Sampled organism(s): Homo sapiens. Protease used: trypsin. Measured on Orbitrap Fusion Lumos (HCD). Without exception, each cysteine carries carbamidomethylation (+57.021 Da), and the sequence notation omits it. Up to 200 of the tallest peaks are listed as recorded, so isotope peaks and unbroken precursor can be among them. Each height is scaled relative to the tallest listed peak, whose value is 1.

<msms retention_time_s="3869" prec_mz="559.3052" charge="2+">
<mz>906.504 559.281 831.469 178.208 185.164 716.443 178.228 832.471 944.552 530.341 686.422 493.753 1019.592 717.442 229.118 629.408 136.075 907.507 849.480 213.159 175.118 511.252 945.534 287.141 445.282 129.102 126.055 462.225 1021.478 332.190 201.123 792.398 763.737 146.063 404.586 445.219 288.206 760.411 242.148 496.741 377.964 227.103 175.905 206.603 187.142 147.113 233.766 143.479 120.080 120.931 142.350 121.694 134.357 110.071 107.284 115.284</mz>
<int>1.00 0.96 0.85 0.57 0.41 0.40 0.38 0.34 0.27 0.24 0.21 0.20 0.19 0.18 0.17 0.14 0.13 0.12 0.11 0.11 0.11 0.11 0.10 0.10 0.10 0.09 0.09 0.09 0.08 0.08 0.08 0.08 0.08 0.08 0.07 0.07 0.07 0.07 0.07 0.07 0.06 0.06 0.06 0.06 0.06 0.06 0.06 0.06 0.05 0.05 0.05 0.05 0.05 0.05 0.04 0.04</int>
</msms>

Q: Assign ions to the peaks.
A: y1 +R = 175.118, y2 +L = 288.206, y3 +K(gg) = 530.341, y4 +V = 629.408, y5 +S = 716.443, y6 +D = 831.469, y7 +I = 944.552, b2 +(ac)-MI = 287.141, a1 = 146.063, y5+i = 717.442, y6+i = 832.471

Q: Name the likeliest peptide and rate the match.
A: (ac)-MIDSVK(gg)LR
How sure: very high
Likely interfering peptide: VLGYIQLGQK [z=2] - y1 = 147.113, b2 = 213.159, y3 = 332.190, y6 = 686.422, y7 = 849.480, y8 = 906.504, y9 = 1019.592